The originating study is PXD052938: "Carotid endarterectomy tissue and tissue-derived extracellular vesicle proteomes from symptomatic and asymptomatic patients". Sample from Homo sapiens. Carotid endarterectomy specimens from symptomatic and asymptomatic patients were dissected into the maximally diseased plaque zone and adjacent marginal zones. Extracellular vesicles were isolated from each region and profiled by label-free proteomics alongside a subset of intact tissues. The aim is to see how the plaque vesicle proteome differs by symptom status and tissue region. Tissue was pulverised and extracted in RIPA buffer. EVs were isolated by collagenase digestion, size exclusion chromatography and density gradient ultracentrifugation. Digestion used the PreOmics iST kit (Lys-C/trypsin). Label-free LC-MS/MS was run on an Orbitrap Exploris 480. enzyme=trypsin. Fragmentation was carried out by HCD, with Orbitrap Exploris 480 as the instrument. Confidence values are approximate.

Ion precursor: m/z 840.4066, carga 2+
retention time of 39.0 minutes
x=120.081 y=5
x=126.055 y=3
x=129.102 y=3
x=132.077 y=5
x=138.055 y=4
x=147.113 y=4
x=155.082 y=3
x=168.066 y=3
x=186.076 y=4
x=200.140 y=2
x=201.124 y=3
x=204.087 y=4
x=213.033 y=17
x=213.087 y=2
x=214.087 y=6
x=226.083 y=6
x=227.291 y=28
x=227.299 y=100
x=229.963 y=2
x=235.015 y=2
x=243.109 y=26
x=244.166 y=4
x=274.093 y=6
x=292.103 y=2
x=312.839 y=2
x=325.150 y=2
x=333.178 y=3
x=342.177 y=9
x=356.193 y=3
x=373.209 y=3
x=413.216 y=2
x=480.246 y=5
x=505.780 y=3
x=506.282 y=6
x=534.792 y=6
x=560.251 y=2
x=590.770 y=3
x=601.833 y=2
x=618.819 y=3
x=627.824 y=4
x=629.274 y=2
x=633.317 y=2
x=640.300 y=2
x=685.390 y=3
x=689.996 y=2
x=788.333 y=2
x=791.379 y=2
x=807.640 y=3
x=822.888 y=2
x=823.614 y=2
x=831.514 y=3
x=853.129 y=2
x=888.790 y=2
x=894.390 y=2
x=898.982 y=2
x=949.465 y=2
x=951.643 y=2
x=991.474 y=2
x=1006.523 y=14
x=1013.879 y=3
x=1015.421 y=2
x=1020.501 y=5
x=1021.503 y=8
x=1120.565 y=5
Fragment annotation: 120.08 = imm(F), 129.10 = y_1-H2O, 147.11 = y_1, 200.14 = y_2-H2O, 201.12 = y_2-NH3, 226.08 = b_2-NH3, 243.11 = b_2, 325.15 = b_3-NH3, 333.18 = y_3, 342.18 = b_3, 413.22 = b_4, 480.25 = y_4, 560.25 = b_5, 1006.52 = y_9, 1120.57 = y_10
Candidate sequences:
1. NQVAM[+15.9949]NPTNTIFDAK | near certain
Mods: oxidation on M5
Molecular formula: C71H114N20O25S
Theoretical neutral mass: 1678.7985 Da
Precursor mass error: +0.1 ppm
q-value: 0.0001
From protein: Heat shock-related 70 kDa protein 2 (HSPA2, P54652)
Residues: 58-72
Species: Homo sapiens
Neutral mass: 1678.799 Da
Order not fixed by the main ion series: N1-Q2, P7-I11, D13-A14